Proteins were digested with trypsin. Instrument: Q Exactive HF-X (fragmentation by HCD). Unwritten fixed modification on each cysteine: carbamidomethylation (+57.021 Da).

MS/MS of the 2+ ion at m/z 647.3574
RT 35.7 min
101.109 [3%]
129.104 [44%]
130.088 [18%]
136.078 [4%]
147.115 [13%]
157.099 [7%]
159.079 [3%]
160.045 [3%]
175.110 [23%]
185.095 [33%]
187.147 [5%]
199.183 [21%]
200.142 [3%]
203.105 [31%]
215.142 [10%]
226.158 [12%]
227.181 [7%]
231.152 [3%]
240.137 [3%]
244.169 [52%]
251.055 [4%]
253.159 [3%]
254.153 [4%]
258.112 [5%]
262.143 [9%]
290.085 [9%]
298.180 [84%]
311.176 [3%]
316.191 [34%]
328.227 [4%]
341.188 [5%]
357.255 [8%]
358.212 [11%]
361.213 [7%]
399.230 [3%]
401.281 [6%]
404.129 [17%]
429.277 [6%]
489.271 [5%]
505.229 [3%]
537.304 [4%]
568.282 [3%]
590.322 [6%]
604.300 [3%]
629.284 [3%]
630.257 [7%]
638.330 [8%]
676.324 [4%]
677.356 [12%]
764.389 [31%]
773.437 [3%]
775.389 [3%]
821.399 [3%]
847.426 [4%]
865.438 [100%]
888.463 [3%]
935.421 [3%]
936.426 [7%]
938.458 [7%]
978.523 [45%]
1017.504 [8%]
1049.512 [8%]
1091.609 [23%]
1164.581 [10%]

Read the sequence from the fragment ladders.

The neutral mass is 1292.700 Da for the 2+ precursor at m/z 647.3574.

y ladder (C-terminus first), start = water + proton (19.018):
y1 147.115: +128.097 = K
y2 262.143: +115.028 = D
y3 361.213: +99.070 = V
y4 489.271: +128.058 = Q
y5 590.322: +101.051 = T
y6 677.356: +87.034 = S
y7 764.389: +87.033 = S
y8 865.438: +101.049 = T
y9 978.523: +113.085 = L/I
y10 1091.609: +113.086 = L/I
Step from the last y ion to MH+: 202.10 = perhaps T + T

b fragments, read from the N-terminus, starting with one proton (1.007):
b2 203.105: +202.098 = perhaps T + T
b3 316.191: +113.086 = L/I
b4 429.277: +113.086 = L/I

Together the steps give [gap 202.098]LLTSSTQVDK, with each open stretch written as its mass. I and L are not distinguished.

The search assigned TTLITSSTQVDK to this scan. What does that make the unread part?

TT weighs 202.095, for the gap of 202.098.
Its calculated mass is 1292.682 Da, and the precursor gives 1292.700.

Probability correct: 99%
Explained peaks: {"101.109": "imm. K", "129.104": "y1-H2O", "130.088": "y1-NH3", "147.115": "y1", "175.110": "a2", "185.095": "b2-H2O", "187.147": "internal-TL-CO", "199.183": "internal-LI-CO", "203.105": "b2", "215.142": "internal-TL", "227.181": "internal-LI", "262.143": "y2", "298.180": "b3-H2O", "316.191": "b3", "328.227": "internal-TLI", "361.213": "y3", "401.281": "a4", "429.277": "b4", "489.271": "y4", "537.304": "y10-H2O²⁺", "590.322": "y5", "677.356": "y6", "764.389": "y7", "847.426": "y8-H2O", "865.438": "y8", "978.523": "y9", "1091.609": "y10"}